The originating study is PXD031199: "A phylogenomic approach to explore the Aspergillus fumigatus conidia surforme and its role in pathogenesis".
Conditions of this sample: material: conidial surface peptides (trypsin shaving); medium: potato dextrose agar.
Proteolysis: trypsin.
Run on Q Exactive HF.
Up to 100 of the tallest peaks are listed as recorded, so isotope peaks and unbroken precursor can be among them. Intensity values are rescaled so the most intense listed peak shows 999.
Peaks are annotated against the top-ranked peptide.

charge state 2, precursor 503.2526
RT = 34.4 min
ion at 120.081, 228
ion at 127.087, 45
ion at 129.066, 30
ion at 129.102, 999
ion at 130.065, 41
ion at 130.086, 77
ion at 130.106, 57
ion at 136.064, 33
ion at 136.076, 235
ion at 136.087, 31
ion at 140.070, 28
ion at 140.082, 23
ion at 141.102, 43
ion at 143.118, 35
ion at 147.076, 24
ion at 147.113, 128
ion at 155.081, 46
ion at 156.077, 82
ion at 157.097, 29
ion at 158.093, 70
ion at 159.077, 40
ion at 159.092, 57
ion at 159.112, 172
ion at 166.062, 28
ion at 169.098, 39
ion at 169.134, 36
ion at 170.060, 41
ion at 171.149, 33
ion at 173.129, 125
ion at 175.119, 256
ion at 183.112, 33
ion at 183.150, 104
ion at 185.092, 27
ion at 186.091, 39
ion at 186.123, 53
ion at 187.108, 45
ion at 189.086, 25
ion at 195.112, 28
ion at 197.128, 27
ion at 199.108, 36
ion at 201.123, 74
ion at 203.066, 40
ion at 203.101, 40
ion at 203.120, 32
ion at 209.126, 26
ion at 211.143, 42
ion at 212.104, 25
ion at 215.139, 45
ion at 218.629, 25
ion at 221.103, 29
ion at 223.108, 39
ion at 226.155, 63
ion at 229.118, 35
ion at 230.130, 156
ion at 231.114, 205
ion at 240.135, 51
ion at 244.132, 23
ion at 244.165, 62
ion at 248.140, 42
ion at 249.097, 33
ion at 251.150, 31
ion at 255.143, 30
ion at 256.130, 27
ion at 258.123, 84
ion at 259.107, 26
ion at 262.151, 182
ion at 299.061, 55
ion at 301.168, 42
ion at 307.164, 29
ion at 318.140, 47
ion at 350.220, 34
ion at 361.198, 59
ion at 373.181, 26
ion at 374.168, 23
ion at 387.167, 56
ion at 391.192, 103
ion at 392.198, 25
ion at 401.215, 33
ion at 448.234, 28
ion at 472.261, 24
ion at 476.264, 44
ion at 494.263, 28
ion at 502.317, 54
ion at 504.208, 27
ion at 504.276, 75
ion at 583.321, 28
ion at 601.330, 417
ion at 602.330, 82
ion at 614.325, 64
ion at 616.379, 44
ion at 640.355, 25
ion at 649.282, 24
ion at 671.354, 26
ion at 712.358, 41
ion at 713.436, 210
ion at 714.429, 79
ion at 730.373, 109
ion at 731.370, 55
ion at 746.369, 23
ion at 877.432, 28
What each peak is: 601.33 is y5, 175.12 is y1, 120.08 is imm. F, 262.15 is y2, 730.37 is y6, 391.19 is y3, 258.12 is b2-H2O, 602.33 is y5 isotope, 158.09 is y1-NH3, 387.17 is b3-H2O, 731.37 is y6 isotope, 248.14 is a2, 301.17 is y5 2+, 712.36 is y6-H2O, 583.32 is y5-H2O, 373.18 is y3-H2O, 259.11 is b2-NH3, 392.20 is y3 isotope, 374.17 is y3-NH3, 244.13 is y4-NH3 2+
Peptide call: QFEPIESR (confidence 0.99)
Modifications: none
Chemical formula: C44H68N12O15
Theoretical neutral mass: 1004.4927 Da
Intensity explained: 27%
Cleavages seen: 5 of 7
Measured neutral mass: 1004.491 Da